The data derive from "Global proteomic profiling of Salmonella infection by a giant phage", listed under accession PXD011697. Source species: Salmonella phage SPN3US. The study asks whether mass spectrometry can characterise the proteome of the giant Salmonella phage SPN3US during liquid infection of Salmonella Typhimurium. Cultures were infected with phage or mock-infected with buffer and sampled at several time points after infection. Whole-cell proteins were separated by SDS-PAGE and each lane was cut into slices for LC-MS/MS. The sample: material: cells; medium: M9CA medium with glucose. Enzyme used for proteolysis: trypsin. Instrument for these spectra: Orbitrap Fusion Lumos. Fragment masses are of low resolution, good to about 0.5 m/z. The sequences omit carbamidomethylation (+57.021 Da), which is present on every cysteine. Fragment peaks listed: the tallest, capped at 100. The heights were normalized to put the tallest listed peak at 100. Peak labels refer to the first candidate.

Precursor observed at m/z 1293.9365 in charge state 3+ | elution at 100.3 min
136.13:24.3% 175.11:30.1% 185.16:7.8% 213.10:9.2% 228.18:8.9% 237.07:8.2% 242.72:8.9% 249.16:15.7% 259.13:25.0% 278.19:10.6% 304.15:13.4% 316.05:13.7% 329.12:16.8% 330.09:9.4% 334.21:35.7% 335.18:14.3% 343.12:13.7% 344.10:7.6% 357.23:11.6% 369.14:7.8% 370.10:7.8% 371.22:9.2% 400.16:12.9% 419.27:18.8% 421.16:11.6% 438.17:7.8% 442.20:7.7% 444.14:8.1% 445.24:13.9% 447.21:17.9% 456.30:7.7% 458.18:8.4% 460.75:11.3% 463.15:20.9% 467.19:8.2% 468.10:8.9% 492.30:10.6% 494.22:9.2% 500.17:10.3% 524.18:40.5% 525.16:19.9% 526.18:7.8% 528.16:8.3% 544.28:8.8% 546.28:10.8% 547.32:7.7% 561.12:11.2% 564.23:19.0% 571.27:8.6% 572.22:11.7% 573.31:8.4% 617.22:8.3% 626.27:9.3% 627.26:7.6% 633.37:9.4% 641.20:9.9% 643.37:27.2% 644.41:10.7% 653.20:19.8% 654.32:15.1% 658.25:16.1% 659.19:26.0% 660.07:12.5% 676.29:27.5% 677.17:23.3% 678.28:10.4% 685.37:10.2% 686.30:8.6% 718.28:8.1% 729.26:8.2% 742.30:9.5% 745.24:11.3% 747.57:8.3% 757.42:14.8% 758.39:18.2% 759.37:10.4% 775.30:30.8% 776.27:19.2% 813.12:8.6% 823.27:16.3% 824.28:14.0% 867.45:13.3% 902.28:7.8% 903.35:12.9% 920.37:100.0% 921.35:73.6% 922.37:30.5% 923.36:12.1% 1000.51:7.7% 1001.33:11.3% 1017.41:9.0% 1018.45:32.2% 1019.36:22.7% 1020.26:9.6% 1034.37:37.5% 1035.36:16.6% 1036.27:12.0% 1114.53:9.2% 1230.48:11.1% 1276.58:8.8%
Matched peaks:
mz,ion
175.11,y_1 +R
304.15,y_2 +E
467.19,y_3 +Y
524.18,y_4 +G
653.20,y_5 +E
823.27,y_7 +GL
920.37,y_8 +P
1034.37,y_9 +N
1276.58,y_11 +EL
334.21,b_3 +[+42.0106]-AYG
447.21,b_4 +I
676.29,b_6 +ND
775.30,b_7 +V
903.35,b_8 +Q
1018.45,b_9 +D
1230.48,b_11 +IV
902.28,y_8-H2O
1017.41,y_9-NH3
316.05,b_3-H2O
658.25,b_6-H2O
659.19,b_6-NH3
1000.51,b_9-H2O
249.16,a_2
136.13,imm Y
660.07,b_6-NH3 13C
776.27,b_7 13C
921.35,y_8 13C
1019.36,b_9 13C
1035.36,y_9 13C
Best candidate: [+42.0106]-AYGINDVQDIVYNPSYDTLYQEELNPGLEGYER [probable]
Modifications: acetylation on the N-terminus
Monoisotopic mass: 3878.7799 Da
Mass error: +2.0 ppm
Bond coverage: 16 of 32
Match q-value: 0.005
Measured neutral mass: 3878.788 Da